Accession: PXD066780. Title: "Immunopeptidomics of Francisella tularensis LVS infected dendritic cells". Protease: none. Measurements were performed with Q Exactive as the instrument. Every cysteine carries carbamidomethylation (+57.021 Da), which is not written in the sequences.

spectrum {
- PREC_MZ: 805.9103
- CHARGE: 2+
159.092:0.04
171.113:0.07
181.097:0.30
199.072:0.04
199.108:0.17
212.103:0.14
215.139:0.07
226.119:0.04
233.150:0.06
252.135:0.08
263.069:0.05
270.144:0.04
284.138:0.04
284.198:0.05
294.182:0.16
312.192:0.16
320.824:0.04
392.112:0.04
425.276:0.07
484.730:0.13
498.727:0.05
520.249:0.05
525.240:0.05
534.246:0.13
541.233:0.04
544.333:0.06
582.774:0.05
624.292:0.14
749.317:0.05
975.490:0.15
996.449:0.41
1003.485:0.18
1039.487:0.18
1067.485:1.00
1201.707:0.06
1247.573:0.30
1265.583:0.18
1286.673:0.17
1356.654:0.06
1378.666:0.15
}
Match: M(+15.99)DEATRYLAPTILT
Confidence: 99%
PTMs: oxidation on M1 | Calculated mass: 1609.8022 Da | Precursor mass error: +2.4 ppm
Assigned peaks:
171.113	internal PT-CO
181.097	internal PT-H2O
199.072	b2-CH4SO
199.108	internal PT
215.139	y2-H2O
233.150	y2
252.135	internal APT-H2O
263.069	b2
270.144	internal APT
294.182	internal PTI-H2O
312.192	internal PTI
392.112	b3
425.276	internal PTIL
498.727	b8²⁺
525.240	b9-H2O²⁺
534.246	b9²⁺
544.333	y5
582.774	b10²⁺
624.292	b11-H2O²⁺
996.449	b8
1003.485	b9-CH4SO
1039.487	a9
1067.485	b9
1201.707	y11-H2O
1247.573	b11-H2O
1265.583	b11
1378.666	b12